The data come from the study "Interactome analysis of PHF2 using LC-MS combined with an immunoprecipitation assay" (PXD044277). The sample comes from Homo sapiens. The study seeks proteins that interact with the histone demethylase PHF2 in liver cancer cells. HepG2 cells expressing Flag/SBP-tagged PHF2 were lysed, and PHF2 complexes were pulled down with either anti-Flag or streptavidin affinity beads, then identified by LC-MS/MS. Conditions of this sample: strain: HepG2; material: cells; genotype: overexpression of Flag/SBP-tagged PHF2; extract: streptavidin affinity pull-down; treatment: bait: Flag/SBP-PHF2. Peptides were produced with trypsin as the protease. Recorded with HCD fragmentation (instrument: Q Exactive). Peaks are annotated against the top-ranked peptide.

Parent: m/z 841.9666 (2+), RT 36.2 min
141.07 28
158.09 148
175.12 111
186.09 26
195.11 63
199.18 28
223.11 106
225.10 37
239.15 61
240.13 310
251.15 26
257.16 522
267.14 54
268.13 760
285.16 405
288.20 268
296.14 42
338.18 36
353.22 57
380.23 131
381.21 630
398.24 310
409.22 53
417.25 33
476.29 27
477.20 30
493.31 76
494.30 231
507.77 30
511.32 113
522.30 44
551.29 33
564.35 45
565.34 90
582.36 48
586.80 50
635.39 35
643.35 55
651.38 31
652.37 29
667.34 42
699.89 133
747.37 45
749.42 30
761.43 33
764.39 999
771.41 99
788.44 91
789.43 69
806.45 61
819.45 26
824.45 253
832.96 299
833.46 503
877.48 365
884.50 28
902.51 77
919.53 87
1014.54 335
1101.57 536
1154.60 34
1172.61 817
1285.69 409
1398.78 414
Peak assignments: none
Best match: unknown
Precursor neutral mass: 1681.919 Da